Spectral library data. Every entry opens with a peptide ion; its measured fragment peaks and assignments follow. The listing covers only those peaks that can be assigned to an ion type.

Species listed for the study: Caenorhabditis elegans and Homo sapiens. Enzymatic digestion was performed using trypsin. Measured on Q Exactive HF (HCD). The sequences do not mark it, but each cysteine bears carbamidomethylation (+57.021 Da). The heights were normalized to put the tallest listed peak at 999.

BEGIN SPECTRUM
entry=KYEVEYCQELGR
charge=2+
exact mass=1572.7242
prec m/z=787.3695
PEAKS
129.113,141 immonium R
136.076,557 immonium Y
158.092,119 y1-NH3
171.113,122 internal LG
175.119,680 y1
232.140,153 y2
274.155,183 b2-H2O
292.168,134 b2
293.113,188 internal YE
300.157,115 internal ELG
345.226,181 y3
403.199,201 b3-H2O
421.207,212 b3
474.266,115 y4
492.280,115 a4
520.274,147 b4
762.350,268 y6
778.853,176 precursor-NH3++
925.421,512 y7
1054.461,937 y8
1153.526,747 y9
1264.549,121 y10-H2O
1282.575,999 y10
1445.637,677 y11
END SPECTRUM
Confidence in the match: 99%

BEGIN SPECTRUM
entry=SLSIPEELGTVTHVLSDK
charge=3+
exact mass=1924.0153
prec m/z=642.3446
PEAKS
147.113,116 y1
173.129,999 a2
201.124,432 b2
270.145,446 b3-H2O
288.155,245 b3
349.172,137 y3
356.145,377 internal PEE
462.252,109 y4
469.230,112 internal IPEE
576.821,178 y11-NH3++
609.317,345 b6-H2O
682.860,199 b13++
762.911,162 y14++
799.428,118 y7
1056.573,205 y10
END SPECTRUM
Confidence in the match: 99%

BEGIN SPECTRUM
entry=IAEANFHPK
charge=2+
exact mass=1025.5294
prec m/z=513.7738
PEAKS
84.045,116 immonium E-H2O
84.081,210 immonium K-NH3
86.097,999 immonium L/I
87.056,46 immonium N
102.056,150 immonium E
110.072,359 immonium H
120.081,68 immonium F
129.102,253 y1-H2O
130.087,180 y1-NH3
147.113,353 y1
157.134,381 a2
173.093,92 internal AE-CO
183.076,38 internal AE-H2O
185.129,284 b2
201.086,90 internal AE
226.155,38 y2-H2O
244.165,204 y2
315.128,37 internal EAN
381.227,83 y3
470.217,47 internal ANFH
713.376,93 y6
842.417,102 y7
913.449,121 y8
END SPECTRUM
Confidence in the match: 99%

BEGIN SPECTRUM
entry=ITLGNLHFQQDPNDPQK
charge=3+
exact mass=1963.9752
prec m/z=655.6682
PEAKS
147.113,205 y1
187.144,749 a2
197.129,242 b2-H2O
215.139,402 b2
258.145,87 y2-NH3
275.172,80 y2
327.131,147 internal DPN
341.145,101 internal QDP
372.224,999 y3
422.213,84 internal GNLH
487.251,78 y4
698.350,600 y6
813.373,73 y7
819.392,115 y14++
875.928,136 y15++
926.459,138 y16++
1216.562,158 y10
1353.624,81 y11
END SPECTRUM
Confidence in the match: 99%